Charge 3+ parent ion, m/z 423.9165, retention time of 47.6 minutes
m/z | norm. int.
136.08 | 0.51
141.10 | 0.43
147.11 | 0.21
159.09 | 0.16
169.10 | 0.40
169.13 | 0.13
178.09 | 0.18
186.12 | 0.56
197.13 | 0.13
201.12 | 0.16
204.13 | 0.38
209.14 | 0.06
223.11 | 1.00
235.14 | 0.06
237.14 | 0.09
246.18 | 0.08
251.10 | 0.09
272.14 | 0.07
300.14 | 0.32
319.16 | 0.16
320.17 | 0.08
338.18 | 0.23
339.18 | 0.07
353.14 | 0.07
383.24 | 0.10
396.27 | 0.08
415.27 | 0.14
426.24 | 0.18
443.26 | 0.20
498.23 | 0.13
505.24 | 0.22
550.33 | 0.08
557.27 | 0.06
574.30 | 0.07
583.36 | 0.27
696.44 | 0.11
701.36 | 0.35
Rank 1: K(cam)TGVMLSLHVK 80%; or (cam)-KTGVMLSLHVK 5%
Peaks accounted for, assuming the first: 147.11: y(1), 246.18: y(2), 383.24: y(3), 415.27: a(4), 426.24: b(4)-NH3, 443.26: b(4), 557.27: b(5)-NH3, 574.30: b(5), 583.36: y(5), 696.44: y(6)

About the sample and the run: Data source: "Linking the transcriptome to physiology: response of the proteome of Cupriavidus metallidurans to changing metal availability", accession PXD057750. The sample was obtained from Cupriavidus metallidurans CH34. Experimental condition: medium: Tris-buffered mineral salt medium with sodium gluconate. Proteins were cut into peptides with trypsin. Instrument: Orbitrap Exploris 480, HCD.